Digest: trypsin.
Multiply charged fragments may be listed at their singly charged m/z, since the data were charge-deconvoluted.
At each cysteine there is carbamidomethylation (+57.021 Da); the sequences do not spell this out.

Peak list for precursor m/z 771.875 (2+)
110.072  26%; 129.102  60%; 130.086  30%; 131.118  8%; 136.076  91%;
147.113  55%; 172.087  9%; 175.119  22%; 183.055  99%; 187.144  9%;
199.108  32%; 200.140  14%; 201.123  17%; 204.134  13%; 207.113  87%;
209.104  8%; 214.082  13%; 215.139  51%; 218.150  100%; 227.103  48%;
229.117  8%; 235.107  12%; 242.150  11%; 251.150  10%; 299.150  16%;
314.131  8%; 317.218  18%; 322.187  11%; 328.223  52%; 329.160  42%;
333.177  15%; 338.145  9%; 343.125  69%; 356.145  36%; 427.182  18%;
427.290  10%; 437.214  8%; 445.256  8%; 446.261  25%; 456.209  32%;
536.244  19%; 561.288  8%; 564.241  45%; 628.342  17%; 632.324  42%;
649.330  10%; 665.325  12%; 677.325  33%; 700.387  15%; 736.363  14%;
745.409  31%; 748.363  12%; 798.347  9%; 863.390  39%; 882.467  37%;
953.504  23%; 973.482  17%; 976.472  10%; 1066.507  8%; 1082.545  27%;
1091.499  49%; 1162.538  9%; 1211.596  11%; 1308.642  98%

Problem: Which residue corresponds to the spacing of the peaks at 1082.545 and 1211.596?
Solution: The difference is 129.051, which corresponds to glutamate (E), residue mass 129.043.

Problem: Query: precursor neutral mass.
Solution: In daltons, 1541.735, from (m/z − 1.00728) × 2.

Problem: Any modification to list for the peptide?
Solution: No.

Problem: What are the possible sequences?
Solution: AYPEEAHIADLDAK
Certainty: 0.99

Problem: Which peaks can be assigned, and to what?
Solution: 218.15 y(2)+ | 1308.64 y(12)+ | 136.08 Imm-Y | 207.11 a(2)+ | 129.10 y(1)-H2O+ | 147.11 y(1)+ | 227.10 internal-PE | 564.24 internal-PEEAH | 632.32 y(6)+ | 882.47 y(8)+ | 356.15 internal-PEE | 677.33 internal-PEEAHI | 199.11 internal-PE-CO | 745.41 y(7)+ | 130.09 y(1)-NH3+ | 1082.55 y(10)+ | 110.07 Imm-H | 446.26 y(4)+ | 953.50 y(9)+ | 427.18 internal-PEEA | 201.12 y(2)-NH3+ | 333.18 y(3)+ | 736.36 y(13)++ | 200.14 y(2)-H2O+ | 235.11 b(2)+ | 322.19 internal-AHI | 1211.60 y(11)+ | 251.15 internal-HI | 798.35 b(7)+ | 338.15 internal-EAH | 229.12 internal-DL | 561.29 y(5)+ | 209.10 internal-AH | 437.21 internal-HIAD

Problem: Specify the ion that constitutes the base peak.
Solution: That peak, m/z 218.150, is y(2)+: the last 2 residues (AK), charge 1+.

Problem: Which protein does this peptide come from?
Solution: ATP-citrate synthase (LOC118278502, A0A9R0F5G6, Spodoptera frugiperda), residues 246 to 259 (not unique: other genes encoding it, 3).